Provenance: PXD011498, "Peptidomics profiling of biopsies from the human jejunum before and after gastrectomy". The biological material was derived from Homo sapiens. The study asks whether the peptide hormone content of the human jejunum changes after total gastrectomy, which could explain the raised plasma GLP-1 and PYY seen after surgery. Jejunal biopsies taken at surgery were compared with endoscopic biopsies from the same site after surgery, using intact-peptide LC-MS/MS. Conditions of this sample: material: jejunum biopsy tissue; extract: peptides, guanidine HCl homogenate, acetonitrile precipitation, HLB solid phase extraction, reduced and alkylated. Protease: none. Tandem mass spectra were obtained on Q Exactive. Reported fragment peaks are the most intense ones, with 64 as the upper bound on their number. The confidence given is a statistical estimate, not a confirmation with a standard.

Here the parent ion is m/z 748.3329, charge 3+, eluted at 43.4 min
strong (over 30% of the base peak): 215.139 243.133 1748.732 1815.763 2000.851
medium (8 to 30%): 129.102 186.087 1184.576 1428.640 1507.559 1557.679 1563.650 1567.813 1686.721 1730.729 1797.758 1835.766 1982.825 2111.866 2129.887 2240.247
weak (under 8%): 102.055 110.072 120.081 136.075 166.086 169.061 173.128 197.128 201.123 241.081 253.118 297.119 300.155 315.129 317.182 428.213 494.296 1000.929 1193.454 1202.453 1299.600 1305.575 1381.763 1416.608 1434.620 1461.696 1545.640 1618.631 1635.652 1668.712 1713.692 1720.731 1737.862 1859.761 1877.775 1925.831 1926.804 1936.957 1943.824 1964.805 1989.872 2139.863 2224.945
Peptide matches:
1) LEGQEEEEDNRDSSMKLSF, 99%
Formula: C91H143N25O39S; Error: +3.3 ppm; Intensity explained: 67%; Cleavages seen: 14 of 18; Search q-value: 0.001; Protein match: Chromogranin-A (CHGA, P10645); Location: 358-376; Species: Homo sapiens; Neutral mass: 2241.977 Da; Order taken from the database: N10-S14
Peak identities: 166.09 y1, 253.12 y2, 494.30 y4, 1184.58 y10, 1299.60 y11, 1428.64 y12, 1557.68 y13, 1686.72 y14, 1815.76 y15, 1943.82 y16, 2000.85 y17, 1000.93 y17++, 2129.89 y18, 243.13 b2, 300.16 b3, 428.21 b4, 1618.63 b14, 1877.78 b16, 1668.71 y14-H2O, 1797.76 y15-H2O, 1925.83 y16-H2O, 1926.80 y16-NH3, 1982.83 y17-H2O, 2111.87 y18-H2O, 1859.76 b16-H2O, 215.14 a2, 173.13 internal-LS-CO, 186.09 internal-GQ, 201.12 internal-LS, 297.12 internal-EGQ-H2O, 315.13 internal-EGQ, 102.06 E immonium, 120.08 F immonium